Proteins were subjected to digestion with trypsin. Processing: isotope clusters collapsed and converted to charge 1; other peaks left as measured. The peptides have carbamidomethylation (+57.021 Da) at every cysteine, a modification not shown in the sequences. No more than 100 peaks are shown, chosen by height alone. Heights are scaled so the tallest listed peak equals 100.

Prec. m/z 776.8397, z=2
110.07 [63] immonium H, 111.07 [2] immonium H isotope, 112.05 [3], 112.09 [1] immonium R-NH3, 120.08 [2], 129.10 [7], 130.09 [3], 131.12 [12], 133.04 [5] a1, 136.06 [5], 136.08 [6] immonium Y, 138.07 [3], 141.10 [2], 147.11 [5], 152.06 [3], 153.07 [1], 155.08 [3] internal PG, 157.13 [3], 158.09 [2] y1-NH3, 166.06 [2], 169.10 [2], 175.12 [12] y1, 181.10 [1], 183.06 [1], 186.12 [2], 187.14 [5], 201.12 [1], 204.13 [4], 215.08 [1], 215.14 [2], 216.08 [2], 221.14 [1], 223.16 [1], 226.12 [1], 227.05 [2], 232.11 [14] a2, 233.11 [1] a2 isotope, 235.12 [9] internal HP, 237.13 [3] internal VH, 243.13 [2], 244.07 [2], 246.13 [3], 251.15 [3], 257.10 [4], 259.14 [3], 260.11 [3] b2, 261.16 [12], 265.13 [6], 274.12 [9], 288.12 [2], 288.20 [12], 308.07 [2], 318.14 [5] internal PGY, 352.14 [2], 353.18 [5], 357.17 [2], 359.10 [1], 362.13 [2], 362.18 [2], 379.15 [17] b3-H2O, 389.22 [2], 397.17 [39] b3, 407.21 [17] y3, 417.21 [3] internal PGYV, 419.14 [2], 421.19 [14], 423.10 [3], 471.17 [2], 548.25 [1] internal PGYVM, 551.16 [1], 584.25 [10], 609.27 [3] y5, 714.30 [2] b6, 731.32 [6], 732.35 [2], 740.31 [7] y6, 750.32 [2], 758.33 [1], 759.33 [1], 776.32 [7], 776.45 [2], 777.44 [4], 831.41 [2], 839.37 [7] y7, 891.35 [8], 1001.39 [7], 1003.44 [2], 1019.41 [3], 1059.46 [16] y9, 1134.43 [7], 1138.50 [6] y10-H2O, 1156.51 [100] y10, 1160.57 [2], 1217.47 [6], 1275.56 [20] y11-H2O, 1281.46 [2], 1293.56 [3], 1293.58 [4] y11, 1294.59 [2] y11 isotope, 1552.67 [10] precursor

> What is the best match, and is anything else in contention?
CVHPGYVMSDMTR (confident)

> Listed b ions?
b2, b3 and b6.

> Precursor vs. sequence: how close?
Theoretical m/z = 776.8389, thus error = +1.0 ppm.

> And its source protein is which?
carbonyl reductase (NADPH) (SFRICE_036161, A0A2H1WQN1, Spodoptera frugiperda), residues 222 to 234; number of other genes with the same peptide: 1.